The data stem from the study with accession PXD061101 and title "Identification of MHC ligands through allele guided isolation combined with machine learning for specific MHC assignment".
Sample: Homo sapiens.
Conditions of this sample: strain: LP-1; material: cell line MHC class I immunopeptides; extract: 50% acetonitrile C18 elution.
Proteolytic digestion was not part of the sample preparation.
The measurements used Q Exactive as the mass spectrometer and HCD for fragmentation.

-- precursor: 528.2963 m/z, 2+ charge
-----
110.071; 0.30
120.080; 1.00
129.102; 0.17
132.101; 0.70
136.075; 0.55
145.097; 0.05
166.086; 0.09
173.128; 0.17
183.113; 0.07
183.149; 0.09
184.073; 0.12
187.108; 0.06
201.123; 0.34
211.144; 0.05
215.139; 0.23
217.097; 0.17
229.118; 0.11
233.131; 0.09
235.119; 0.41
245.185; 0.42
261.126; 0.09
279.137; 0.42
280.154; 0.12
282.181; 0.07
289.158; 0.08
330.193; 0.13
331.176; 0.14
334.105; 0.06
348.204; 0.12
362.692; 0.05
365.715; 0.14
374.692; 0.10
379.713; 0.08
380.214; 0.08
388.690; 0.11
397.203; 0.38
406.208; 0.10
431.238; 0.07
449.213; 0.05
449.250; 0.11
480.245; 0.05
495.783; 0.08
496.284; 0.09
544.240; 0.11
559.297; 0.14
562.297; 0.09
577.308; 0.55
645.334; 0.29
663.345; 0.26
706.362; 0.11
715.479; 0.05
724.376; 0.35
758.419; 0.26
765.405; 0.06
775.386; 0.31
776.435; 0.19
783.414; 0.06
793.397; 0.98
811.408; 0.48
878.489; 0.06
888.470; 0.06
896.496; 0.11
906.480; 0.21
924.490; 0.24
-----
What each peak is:
  132.101 y1 +L
  245.185 y2 +L
  235.119 b2 +HP
  348.204 b3 +I
  449.250 b4 +T
  577.308 b5 +Q
  289.158 b5(2+)
  724.376 b6 +F
  362.692 b6(2+)
  811.408 b7 +S
  406.208 b7(2+)
  924.490 b8 +L
  330.193 b3-H2O
  431.238 b4-H2O
  559.297 b5-H2O
  280.154 b5-H2O(2+)
  706.362 b6-H2O
  793.397 b7-H2O
  397.203 b7-H2O(2+)
  906.480 b8-H2O
  783.414 a7
  896.496 a8
  173.128 internal-SL-CO
  183.113 internal-SL-H2O
  183.149 internal-PI-CO
  201.123 internal-SL
  211.144 internal-PI
  215.139 internal-IT
  110.071 Imm-H
  120.080 Imm-F
Best hit: HPITQFSLL
Estimated probability: 99%
Modifications: none
Chemical formula: C50H78N12O13
Calculated mass: 1054.5811 Da
Precursor error: -2.9 ppm
Share of listed intensity explained: 63%
Bond coverage: 7 of 8
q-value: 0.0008
Protein match: Vacuolar protein sorting-associated protein 8 homolog (VPS8, Q8N3P4)
Residues: 310-318
Taxon: Homo sapiens
Precursor neutral mass: 1054.578 Da
Residues whose order the peaks leave open: H1-P2